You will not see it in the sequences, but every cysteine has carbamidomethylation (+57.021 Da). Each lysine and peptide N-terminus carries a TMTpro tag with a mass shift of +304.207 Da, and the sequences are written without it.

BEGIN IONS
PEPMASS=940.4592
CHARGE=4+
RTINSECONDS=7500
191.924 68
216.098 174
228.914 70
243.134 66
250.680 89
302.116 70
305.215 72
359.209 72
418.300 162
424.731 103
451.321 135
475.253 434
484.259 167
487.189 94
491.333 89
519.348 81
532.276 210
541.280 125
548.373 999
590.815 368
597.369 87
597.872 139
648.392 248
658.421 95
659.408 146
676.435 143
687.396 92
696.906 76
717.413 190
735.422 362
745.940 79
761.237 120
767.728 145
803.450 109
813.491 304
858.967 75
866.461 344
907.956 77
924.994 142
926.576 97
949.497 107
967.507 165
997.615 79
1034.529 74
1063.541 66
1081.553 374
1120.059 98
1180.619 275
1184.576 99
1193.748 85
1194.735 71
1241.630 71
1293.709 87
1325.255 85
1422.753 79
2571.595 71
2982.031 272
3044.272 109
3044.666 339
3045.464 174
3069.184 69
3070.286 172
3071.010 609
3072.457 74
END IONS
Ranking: {"LTESMTNVLEGDSMDQDVES[+79.9663]PVAIHQPK": "99%"}
Share of listed intensity explained: 54%; Bonds covered: 17 of 27; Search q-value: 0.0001; Protein: G protein-activated inward rectifier potassium channel 2 (Kcnj6, P48542); Location: 6-33; Taxon: Mus musculus; Measured neutral mass: 3757.808 Da
Fragment ions:
y1	451.321
y2	548.373
y3	676.435
y4	813.491
y5	926.576
y6	997.615
y8	1193.748
y8++	597.369
b1	418.300
b2	519.348
b3	648.392
b4	735.422
b5	866.461
b6	967.507
b7	1081.553
b8	1180.619
b9	1293.709
b10	1422.753
y3-H2O	658.421
y3-NH3	659.408
y11-H3PO4++	745.940
y12-H3PO4++	803.450
y13-NH3++	907.956
y14-H3PO4++	924.994
y18-H3PO4++	1120.059
y19-H3PO4++	1184.576
b4-H2O	717.413
b6-H2O	949.497
b7-H2O	1063.541
TN internal	216.098
LE internal	243.134
tag ion	305.215

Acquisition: Taxonomy: Mus musculus. The sample: material: whole brain; time: postnatal day 21; extract: phosphopeptide immunoaffinity enrichment. Protease: trypsin. Tandem mass spectra were obtained on Orbitrap Fusion by means of HCD fragmentation.